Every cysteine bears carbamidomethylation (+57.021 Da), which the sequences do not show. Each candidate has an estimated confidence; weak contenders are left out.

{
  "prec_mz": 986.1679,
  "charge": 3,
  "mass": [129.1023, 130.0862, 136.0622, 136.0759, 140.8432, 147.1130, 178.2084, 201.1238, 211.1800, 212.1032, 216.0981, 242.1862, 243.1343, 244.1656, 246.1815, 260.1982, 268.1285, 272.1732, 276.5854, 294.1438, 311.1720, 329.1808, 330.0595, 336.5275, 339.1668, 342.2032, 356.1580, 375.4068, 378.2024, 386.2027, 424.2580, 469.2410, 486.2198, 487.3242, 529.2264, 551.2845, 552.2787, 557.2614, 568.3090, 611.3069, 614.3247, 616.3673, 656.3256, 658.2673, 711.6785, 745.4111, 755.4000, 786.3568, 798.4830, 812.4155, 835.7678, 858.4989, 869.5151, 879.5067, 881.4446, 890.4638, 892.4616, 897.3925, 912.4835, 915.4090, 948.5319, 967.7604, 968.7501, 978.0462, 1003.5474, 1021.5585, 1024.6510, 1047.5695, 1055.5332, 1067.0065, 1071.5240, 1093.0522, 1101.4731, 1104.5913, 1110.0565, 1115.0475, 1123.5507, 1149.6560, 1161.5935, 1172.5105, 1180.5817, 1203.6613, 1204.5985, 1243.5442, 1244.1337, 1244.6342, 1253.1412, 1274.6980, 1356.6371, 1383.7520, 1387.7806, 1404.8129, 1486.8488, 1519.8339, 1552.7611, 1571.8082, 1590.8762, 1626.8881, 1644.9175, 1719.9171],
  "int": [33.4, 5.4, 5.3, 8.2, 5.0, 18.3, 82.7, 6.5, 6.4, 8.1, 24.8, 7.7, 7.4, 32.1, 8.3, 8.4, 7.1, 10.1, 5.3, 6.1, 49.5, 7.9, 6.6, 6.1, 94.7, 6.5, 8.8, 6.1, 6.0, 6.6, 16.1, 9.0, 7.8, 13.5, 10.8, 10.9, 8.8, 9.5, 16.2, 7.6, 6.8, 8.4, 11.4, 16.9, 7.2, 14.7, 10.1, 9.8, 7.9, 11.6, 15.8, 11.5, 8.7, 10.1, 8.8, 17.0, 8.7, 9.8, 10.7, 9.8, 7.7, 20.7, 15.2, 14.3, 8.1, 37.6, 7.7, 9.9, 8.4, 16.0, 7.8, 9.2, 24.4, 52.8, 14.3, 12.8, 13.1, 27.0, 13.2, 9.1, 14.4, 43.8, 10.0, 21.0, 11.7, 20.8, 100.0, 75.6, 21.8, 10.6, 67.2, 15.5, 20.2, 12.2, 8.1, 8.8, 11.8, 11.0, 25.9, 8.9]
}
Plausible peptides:
* (-18.01)-ENLIPSTNEEKEADAAIKYLEENILK	90%
Calculated mass: 2955.5077 Da
Matched intensity: 40%
Bond coverage: 14 of 25
Residues whose order the peaks leave open: E1-L3, P5-K11, A15-I17, N23-I24
Assigned peaks:
| m/z | ion |
|---|---|
| 129.1023 | y1-H2O |
| 130.0862 | y1-NH3 |
| 136.0759 | immonium Y |
| 147.1130 | y1 |
| 242.1862 | y2-H2O |
| 244.1656 | y4++ |
| 260.1982 | y2 |
| 311.1720 | a3 |
| 329.1808 | internal KEA |
| 339.1668 | b3 |
| 486.2198 | internal LEEN |
| 487.3242 | y4 |
| 529.2264 | internal PSTNE |
| 616.3673 | y5 |
| 658.2673 | internal PSTNEE |
| 745.4111 | y6 |
| 858.4989 | y7 |
| 1003.5474 | y8-H2O |
| 1021.5585 | y8 |
| 1149.6560 | y9 |
| 1244.1337 | y22-H2O++ |
| 1244.6342 | y22-NH3++ |
| 1253.1412 | y22++ |
| 1387.7806 | y12-NH3 |
| 1404.8129 | y12 |
| 1519.8339 | y13 |
| 1590.8762 | y14 |
| 1719.9171 | y15 |

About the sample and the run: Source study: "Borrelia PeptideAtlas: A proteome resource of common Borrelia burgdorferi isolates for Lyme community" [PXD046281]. Origin (species): Borreliella burgdorferi. Experimental condition: run type: fraction series; strain: B31-5A4; extract: total proteome, high pH reversed-phase fractionation; fraction: fraction 3.